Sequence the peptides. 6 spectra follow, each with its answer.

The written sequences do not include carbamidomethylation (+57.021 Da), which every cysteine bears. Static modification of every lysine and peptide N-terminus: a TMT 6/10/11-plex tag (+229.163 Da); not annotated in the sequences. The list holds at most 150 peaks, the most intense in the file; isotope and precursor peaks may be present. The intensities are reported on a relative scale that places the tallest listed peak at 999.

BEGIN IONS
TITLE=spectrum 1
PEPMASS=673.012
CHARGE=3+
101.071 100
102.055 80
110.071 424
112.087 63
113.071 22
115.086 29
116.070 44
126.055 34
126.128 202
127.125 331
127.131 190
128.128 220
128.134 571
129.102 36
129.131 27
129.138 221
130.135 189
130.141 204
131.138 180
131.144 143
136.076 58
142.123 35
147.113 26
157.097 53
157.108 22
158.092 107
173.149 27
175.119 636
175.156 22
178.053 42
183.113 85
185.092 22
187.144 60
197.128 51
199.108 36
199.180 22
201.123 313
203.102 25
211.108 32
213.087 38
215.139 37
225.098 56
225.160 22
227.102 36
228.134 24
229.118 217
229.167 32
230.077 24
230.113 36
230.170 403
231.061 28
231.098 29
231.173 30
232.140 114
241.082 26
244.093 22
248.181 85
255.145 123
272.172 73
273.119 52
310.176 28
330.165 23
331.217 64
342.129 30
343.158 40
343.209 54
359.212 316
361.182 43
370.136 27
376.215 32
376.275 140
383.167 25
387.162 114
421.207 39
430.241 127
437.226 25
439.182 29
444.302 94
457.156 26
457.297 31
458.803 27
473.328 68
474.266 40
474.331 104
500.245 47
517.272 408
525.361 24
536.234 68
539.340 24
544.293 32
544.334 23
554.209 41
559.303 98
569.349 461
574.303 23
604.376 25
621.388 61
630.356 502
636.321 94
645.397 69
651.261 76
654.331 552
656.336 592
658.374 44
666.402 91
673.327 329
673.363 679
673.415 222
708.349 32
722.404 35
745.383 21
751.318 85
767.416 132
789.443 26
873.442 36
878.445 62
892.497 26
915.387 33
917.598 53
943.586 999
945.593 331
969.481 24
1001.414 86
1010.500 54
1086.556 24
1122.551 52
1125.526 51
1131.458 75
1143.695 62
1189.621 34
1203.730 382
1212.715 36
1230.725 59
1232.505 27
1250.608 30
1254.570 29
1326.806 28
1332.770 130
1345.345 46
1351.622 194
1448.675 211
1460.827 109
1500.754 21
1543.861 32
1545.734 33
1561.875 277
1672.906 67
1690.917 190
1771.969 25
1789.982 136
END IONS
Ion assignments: 175.119 [y1 +R], 272.172 [y2 +P], 343.209 [y3 +A], 430.241 [y4 +S], 517.272 [y5 +S], 654.331 [y6 +H], 767.416 [y7 +L], 1010.500 [y9 +DQ], 1125.526 [y10 +D], 1254.570 [y11 +E], 1351.622 [y12 +P], 1448.675 [y13 +P], 1545.734 [y14 +P], 359.212 [b1 +E], 569.349 [b3 +LP], 666.402 [b4 +P], 892.497 [b6 +PE], 1122.551 [b8 +DD], 1250.608 [b9 +Q], 1500.754 [b11 +LH], 157.108 [y1-H2O], 158.092 [y1-NH3], 255.145 [y2-NH3], 500.245 [y5-NH3], 636.321 [y6-H2O], 878.445 [y8-NH3], 331.217 [a1], 444.302 [a2], 342.129 [PED internal], 343.158 [SSAP internal], 383.167 [HSSA internal], 421.207 [PPPE internal], 439.182 [PPED internal], 457.156 [PEDD internal], 536.234 [PPPED internal], 554.209 [PPEDD internal], 651.261 [PPPEDD internal], 101.071 [Q immonium], 102.055 [E immonium], 110.071 [H immonium], 112.087 [R-NH3 immonium], 230.170 [cleaved tag], 126.128 [reporter ion], 127.125 [reporter ion], 127.131 [reporter ion], 128.128 [reporter ion], 128.134 [reporter ion], 129.131 [reporter ion], 129.138 [reporter ion], 130.135 [reporter ion], 130.141 [reporter ion], 131.138 [reporter ion], 131.144 [reporter ion], 231.173 [cleaved tag M+1]
Rank 1: ELPPPEDDQLHSSAPR - very strong, 99%
Monoisotopic mass: 2016.0115 Da; Protein's organism: Homo sapiens

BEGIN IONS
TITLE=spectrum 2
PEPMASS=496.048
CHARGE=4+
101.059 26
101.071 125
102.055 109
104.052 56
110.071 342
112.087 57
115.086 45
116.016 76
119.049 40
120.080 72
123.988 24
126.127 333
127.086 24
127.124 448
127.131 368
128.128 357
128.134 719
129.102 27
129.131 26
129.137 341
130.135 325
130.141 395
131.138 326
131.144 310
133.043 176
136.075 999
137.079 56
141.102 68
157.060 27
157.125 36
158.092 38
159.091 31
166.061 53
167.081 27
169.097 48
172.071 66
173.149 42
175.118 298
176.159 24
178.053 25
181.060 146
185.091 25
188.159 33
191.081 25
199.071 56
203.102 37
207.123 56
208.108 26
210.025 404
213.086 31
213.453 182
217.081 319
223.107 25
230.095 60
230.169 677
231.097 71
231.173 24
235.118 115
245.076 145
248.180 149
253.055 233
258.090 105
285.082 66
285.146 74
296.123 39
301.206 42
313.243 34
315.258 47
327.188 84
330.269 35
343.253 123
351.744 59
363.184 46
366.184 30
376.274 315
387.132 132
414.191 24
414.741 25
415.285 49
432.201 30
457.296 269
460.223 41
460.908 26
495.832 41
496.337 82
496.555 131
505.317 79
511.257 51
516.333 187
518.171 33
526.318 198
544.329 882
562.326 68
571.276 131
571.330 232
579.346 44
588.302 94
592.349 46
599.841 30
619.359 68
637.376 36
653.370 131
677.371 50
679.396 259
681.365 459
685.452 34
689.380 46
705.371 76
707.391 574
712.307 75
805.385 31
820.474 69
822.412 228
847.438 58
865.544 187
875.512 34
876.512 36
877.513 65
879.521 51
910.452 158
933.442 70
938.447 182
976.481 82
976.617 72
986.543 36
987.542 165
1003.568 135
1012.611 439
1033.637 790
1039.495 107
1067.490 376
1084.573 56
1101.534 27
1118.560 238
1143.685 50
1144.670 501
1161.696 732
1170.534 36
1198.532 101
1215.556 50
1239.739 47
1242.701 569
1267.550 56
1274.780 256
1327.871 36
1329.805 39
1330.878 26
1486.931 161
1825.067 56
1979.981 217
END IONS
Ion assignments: 376.274 [y1 +K], 505.317 [y2 +E], 619.359 [y3 +N], 976.617 [y4 +K], 1033.637 [y5 +G], 1161.696 [y6 +Q], 1274.780 [y7 +I], 343.253 [b1 +L], 457.296 [b2 +N], 544.329 [b3 +S], 707.391 [b4 +Y], 820.474 [b5 +I], 1143.685 [y6-H2O], 1144.670 [y6-NH3], 526.318 [b3-H2O], 689.380 [b4-H2O], 987.542 [b7-H2O], 315.258 [a1], 516.333 [a3], 679.396 [a4], 101.071 [Q immonium], 102.055 [E immonium], 136.075 [Y immonium], 230.169 [cleaved tag], 126.127 [reporter ion], 127.124 [reporter ion], 127.131 [reporter ion], 128.128 [reporter ion], 128.134 [reporter ion], 129.131 [reporter ion], 129.137 [reporter ion], 130.135 [reporter ion], 130.141 [reporter ion], 131.138 [reporter ion], 131.144 [reporter ion], 137.079 [Y immonium M+1], 231.173 [cleaved tag M+1]
Rank 1: LNSYIQGKNEK - very strong, 99%
Monoisotopic mass: 1980.1613 Da; Protein's organism: Homo sapiens

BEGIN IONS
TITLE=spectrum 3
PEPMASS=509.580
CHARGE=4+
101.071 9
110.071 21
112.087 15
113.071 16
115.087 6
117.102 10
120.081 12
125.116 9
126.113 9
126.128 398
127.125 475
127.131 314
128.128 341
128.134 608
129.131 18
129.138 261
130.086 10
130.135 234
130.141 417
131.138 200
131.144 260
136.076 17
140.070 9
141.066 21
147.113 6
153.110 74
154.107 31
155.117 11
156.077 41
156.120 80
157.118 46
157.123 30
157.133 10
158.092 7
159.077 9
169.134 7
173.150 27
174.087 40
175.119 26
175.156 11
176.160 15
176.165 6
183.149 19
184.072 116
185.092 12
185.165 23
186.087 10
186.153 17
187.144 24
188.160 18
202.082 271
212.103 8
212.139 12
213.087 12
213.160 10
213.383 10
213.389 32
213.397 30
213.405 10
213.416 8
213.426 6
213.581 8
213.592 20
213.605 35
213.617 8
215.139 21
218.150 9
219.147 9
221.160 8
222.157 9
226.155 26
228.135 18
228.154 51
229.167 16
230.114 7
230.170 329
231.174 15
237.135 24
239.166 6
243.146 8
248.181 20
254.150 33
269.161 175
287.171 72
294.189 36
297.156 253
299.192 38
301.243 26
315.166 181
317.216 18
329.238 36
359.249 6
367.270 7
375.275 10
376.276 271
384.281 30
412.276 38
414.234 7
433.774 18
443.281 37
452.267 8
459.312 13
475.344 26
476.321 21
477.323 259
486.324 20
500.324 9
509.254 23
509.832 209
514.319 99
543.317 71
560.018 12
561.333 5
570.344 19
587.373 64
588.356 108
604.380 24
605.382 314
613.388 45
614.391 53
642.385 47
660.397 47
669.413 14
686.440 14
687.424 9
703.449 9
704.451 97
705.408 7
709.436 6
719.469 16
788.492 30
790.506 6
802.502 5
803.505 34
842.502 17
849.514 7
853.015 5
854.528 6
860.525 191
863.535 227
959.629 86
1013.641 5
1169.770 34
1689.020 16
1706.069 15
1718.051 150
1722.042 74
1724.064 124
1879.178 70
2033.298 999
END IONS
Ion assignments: 376.276 [y1 +K], 367.270 [y2++ +K], 959.629 [y4 +PE], 1169.770 [y6 +PI], 329.238 [b1 +V], 443.281 [b2 +N], 514.319 [b3 +A], 613.388 [b4 +V], 433.774 [b6++ +PR], 587.373 [b9++ +PIP], 359.249 [y1-NH3], 703.449 [y8-NH3++], 849.514 [b6-NH3], 301.243 [a1], 486.324 [a3], 112.087 [R-NH3 immonium], 230.170 [cleaved tag], 126.128 [reporter ion], 127.125 [reporter ion], 127.131 [reporter ion], 128.128 [reporter ion], 128.134 [reporter ion], 129.131 [reporter ion], 129.138 [reporter ion], 130.135 [reporter ion], 130.141 [reporter ion], 131.138 [reporter ion], 131.144 [reporter ion], 231.174 [cleaved tag M+1]
Rank 1: VNAVPRPIPEKK - strong, 90%
Monoisotopic mass: 2034.2922 Da; Protein's organism: Homo sapiens

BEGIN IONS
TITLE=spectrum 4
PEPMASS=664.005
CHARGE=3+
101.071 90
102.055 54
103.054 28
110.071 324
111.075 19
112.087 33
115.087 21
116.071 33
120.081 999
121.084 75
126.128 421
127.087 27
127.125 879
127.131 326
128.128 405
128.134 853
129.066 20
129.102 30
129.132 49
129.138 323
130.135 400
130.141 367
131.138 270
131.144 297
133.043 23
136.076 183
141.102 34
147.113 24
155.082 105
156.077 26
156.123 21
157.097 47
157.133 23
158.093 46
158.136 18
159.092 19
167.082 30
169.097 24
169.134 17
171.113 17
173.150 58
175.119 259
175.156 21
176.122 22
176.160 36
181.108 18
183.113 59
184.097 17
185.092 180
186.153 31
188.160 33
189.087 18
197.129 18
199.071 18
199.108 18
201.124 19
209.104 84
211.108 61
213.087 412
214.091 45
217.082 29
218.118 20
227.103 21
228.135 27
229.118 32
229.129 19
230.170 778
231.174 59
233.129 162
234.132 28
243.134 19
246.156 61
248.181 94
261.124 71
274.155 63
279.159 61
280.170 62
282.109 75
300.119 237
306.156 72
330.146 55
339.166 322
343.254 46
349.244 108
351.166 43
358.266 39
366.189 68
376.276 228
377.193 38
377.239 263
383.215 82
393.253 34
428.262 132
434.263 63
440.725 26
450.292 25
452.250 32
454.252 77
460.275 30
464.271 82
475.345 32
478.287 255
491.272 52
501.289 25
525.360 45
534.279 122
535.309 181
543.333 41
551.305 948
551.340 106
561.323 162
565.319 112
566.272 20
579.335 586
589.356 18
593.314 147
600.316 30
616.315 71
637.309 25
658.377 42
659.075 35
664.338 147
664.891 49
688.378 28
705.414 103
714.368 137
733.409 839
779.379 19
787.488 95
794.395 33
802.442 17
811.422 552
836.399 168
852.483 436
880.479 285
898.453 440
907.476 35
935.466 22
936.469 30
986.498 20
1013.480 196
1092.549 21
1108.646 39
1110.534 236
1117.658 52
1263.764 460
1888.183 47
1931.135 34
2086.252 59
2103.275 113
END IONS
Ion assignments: 175.119 [y1 +R], 246.156 [y2 +A], 383.215 [y3 +H], 454.252 [y4 +A], 551.305 [y5 +P], 714.368 [y6 +Y], 811.422 [y7 +P], 898.453 [y8 +S], 1013.480 [y9 +D], 1110.534 [y10 +P], 377.239 [b1 +F], 478.287 [b2 +T], 579.335 [b3 +T], 733.409 [b5 +PG], 880.479 [b6 +F], 1092.549 [b8 +PD], 158.093 [y1-NH3], 229.129 [y2-NH3], 366.189 [y3-NH3], 534.279 [y5-NH3], 794.395 [y7-NH3], 440.725 [y8-H2O++], 460.275 [b2-H2O], 561.323 [b3-H2O], 658.377 [b4-H2O], 349.244 [a1], 450.292 [a2], 551.340 [a3], 705.414 [a5], 852.483 [a6], 127.087 [PG-CO internal], 141.102 [PA-CO internal], 155.082 [PG internal], 157.097 [SP-CO internal], 167.082 [SP-H2O internal], 169.097 [PA internal], 171.113 [TP-CO internal], 181.108 [AH-CO internal], 185.092 [SP internal], 199.108 [TP internal], 209.104 [AH internal], 213.087 [PD internal], 233.129 [PY-CO internal], 261.124 [PY internal], 282.109 [PDS-H2O internal], 300.119 [PDS internal], 306.156 [PAH internal], 377.193 [PAHA internal], 566.272 [PYPAH internal], 637.309 [PYPAHA internal], 110.071 [H immonium], 112.087 [R-NH3 immonium], 120.081 [F immonium], 136.076 [Y immonium], 230.170 [cleaved tag], 126.128 [reporter ion], 127.125 [reporter ion], 127.131 [reporter ion], 128.128 [reporter ion], 128.134 [reporter ion], 129.132 [reporter ion], 129.138 [reporter ion], 130.135 [reporter ion], 130.141 [reporter ion], 131.138 [reporter ion], 131.144 [reporter ion], 111.075 [H immonium M+1], 121.084 [F immonium M+1], 176.122 [y1 M+1], 214.091 [PD internal M+1], 231.174 [cleaved tag M+1], 234.132 [PY-CO internal M+1]
Rank 1: FTTPGFPDSPYPAHAR - very strong, 99%
Monoisotopic mass: 1988.9948 Da; Protein's organism: Homo sapiens

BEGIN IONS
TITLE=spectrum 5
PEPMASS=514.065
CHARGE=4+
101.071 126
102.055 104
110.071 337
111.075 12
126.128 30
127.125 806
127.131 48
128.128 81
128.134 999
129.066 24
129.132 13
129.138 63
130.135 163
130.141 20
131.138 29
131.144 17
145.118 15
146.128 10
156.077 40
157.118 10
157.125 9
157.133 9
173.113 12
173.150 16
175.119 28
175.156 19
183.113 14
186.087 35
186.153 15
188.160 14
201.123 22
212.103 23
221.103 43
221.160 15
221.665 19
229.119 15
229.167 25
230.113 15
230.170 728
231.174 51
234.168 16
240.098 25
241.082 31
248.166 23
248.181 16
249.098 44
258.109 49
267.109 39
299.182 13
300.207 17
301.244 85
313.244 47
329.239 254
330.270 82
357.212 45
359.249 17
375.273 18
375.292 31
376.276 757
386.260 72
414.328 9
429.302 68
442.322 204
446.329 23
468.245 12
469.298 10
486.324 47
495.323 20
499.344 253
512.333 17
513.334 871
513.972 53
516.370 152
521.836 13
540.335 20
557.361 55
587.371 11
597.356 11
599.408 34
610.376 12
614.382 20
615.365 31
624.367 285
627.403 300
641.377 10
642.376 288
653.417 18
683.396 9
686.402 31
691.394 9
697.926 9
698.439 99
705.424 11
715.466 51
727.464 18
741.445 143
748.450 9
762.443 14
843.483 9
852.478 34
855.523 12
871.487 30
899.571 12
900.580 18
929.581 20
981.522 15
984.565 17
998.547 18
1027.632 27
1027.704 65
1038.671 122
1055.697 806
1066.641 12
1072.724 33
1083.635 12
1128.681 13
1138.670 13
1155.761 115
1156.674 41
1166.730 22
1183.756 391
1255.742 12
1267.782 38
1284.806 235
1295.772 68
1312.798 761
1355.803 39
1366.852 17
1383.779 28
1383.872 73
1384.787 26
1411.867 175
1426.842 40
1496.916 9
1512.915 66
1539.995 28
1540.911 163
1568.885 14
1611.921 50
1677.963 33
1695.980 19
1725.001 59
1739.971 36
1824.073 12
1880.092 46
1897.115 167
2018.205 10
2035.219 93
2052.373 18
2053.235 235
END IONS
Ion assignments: 376.276 [y1 +K], 642.376 [y3 +EH], 741.445 [y4 +V], 998.547 [y6 +QE], 1355.803 [y7 +K], 1426.842 [y8 +A], 1611.921 [y10 +GQ], 1725.001 [y11 +L], 329.239 [b1 +V], 442.322 [b2 +L], 499.344 [b3 +G], 627.403 [b4 +Q], 698.439 [b5 +A], 1055.697 [b6 +K], 1183.756 [b7 +Q], 1312.798 [b8 +E], 1411.867 [b9 +V], 1540.911 [b10 +E], 1677.963 [b11 +H], 359.249 [y1-NH3], 495.323 [y2-H2O], 624.367 [y3-H2O], 852.478 [y5-H2O], 981.522 [y6-NH3], 610.376 [b4-NH3], 1038.671 [b6-NH3], 1166.730 [b7-NH3], 1295.772 [b8-NH3], 697.926 [b9-NH3++], 762.443 [b10-NH3++], 301.244 [a1], 414.328 [a2], 599.408 [a4], 1027.704 [a6], 1155.761 [a7], 1284.806 [a8], 1383.872 [a9], 1512.915 [a10], 2053.235 [precursor], 186.087 [GQ internal], 201.123 [EV-CO internal], 229.119 [EV internal], 230.113 [QE-CO internal], 240.098 [QE-H2O internal], 249.098 [EH-H2O internal], 258.109 [QE internal], 267.109 [EH internal], 429.302 [AK internal], 486.324 [KQ internal], 557.361 [QAK internal], 597.356 [KQE-H2O internal], 614.382 [GQAK internal], 615.365 [KQE internal], 686.402 [AKQE internal], 101.071 [Q immonium], 102.055 [E immonium], 110.071 [H immonium], 230.170 [cleaved tag], 126.128 [reporter ion], 127.125 [reporter ion], 127.131 [reporter ion], 128.128 [reporter ion], 128.134 [reporter ion], 129.132 [reporter ion], 129.138 [reporter ion], 130.135 [reporter ion], 130.141 [reporter ion], 131.138 [reporter ion], 131.144 [reporter ion], 111.075 [H immonium M+1], 231.174 [cleaved tag M+1]
Rank 1: VLGQAKQEVEHK - very strong, 99%
Monoisotopic mass: 2052.2300 Da; Protein's organism: Homo sapiens

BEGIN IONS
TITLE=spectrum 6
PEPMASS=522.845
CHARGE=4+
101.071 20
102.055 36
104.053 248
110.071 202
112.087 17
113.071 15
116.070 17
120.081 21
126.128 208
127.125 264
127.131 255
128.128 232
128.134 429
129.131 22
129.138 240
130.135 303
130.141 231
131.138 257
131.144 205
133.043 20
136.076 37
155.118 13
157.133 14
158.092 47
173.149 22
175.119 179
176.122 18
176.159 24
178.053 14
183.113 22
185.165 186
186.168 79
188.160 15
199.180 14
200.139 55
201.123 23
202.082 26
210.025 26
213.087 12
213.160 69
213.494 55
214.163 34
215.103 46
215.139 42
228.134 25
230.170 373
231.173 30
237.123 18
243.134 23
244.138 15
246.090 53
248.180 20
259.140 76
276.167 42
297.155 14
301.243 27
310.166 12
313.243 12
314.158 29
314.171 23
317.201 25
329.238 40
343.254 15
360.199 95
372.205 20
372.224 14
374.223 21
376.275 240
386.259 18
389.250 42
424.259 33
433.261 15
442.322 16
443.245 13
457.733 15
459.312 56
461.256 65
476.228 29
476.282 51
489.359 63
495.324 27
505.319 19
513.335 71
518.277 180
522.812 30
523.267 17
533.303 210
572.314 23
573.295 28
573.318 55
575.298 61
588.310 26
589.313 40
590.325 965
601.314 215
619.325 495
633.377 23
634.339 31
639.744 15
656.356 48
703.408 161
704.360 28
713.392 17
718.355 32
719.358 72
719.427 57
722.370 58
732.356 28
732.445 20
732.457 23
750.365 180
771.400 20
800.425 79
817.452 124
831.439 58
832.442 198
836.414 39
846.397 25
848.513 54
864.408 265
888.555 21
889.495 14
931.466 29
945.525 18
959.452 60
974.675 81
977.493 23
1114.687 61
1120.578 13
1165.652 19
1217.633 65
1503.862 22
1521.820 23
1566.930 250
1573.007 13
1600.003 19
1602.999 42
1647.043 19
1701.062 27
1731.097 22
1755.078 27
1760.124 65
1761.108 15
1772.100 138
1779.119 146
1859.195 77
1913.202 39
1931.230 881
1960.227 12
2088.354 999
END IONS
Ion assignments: 376.275 [y1 +K], 489.359 [y2 +I], 974.675 [y4 +KQ], 1647.043 [y8], 1760.124 [y9 +I], 329.238 [b1 +V], 442.322 [b2 +I], 1114.687 [b6], 1600.003 [b8 +KQ], 301.243 [a1], 2088.354 [precursor], 101.071 [Q immonium], 102.055 [E immonium], 230.170 [cleaved tag], 126.128 [reporter ion], 127.125 [reporter ion], 127.131 [reporter ion], 128.128 [reporter ion], 128.134 [reporter ion], 129.131 [reporter ion], 129.138 [reporter ion], 130.135 [reporter ion], 130.141 [reporter ion], 131.138 [reporter ion], 131.144 [reporter ion], 231.173 [cleaved tag M+1]
Rank 1: VIAEKDKQIK - strong, 90%
Monoisotopic mass: 2087.3490 Da; Protein's organism: Homo sapiens

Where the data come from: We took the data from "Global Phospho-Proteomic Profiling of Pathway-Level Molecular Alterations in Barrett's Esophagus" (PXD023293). The sample comes from Homo sapiens. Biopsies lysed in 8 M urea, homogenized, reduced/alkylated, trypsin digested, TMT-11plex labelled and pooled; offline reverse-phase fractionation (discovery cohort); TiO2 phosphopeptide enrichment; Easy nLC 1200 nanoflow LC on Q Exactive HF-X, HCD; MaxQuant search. Proteolysis was carried out with trypsin. The peptides were measured on Q Exactive HF-X. These are deconvoluted peaks, so an ion of higher charge, the precursor included, can appear at its 1+ m/z.